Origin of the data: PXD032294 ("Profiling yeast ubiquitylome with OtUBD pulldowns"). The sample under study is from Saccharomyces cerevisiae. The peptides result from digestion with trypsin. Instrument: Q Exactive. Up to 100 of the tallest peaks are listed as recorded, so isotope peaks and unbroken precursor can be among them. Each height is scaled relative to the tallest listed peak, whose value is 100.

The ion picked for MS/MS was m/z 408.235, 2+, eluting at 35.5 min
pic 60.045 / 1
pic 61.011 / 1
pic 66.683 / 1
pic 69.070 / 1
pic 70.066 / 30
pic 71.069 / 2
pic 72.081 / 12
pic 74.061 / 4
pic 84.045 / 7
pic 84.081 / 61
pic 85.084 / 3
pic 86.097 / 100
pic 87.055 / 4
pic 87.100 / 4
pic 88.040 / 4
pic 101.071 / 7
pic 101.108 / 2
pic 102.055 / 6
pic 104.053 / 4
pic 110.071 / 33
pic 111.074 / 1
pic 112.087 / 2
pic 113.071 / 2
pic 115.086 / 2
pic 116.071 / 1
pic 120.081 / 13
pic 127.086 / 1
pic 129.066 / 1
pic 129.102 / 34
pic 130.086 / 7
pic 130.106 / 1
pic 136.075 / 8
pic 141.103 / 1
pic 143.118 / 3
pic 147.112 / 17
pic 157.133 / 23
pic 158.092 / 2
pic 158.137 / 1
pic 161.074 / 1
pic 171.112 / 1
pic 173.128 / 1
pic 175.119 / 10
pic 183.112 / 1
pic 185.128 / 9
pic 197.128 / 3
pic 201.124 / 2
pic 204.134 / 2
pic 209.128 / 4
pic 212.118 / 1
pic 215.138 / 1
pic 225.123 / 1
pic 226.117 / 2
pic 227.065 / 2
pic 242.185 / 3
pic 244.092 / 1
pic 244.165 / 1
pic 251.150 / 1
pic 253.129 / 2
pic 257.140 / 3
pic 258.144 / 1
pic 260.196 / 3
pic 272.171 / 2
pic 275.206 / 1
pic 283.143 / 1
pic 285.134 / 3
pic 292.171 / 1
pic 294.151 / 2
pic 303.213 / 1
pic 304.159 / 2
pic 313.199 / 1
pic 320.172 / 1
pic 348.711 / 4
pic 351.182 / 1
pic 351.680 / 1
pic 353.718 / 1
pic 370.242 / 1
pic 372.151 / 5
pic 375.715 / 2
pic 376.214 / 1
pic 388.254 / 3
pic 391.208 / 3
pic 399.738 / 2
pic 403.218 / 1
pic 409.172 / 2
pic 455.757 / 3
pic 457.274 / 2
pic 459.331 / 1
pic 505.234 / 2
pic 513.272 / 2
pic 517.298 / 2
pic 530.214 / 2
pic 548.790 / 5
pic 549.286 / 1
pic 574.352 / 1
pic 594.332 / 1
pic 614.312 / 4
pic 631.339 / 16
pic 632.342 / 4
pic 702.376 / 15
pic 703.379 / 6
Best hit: LANEQLK [near certain]
PTMs: none; Formula: C35H62N10O12; Share of listed intensity explained: 60%; Bonds covered: 6 of 6; From protein: Cop9 signalosome complex subunit 12 (CSN12, P47130); Protein positions: 85-91; Observed mass: 814.455 Da
Assigned peaks:
y_1: 147.112
y_2: 260.196
y_3: 388.254
y_4: 517.298
y_5: 631.339
y_6: 702.376
b_2: 185.128
y_1-H2O: 129.102
y_1-NH3: 130.086
y_2-H2O: 242.185
y_3-H2O: 370.242
y_5-NH3: 614.312
a_2: 157.133
int(NEQ): 372.151
immonium E-H2O: 84.045
immonium K-NH3: 84.081
immonium L/I: 86.097
immonium N: 87.055
immonium Q: 101.071
immonium K: 101.108
immonium E: 102.055
immonium K-NH3 M+1: 85.084
immonium L/I M+1: 87.100
y_1-H2O M+1: 130.106
a_2 M+1: 158.137
y_5 M+1: 632.342
y_6 M+1: 703.379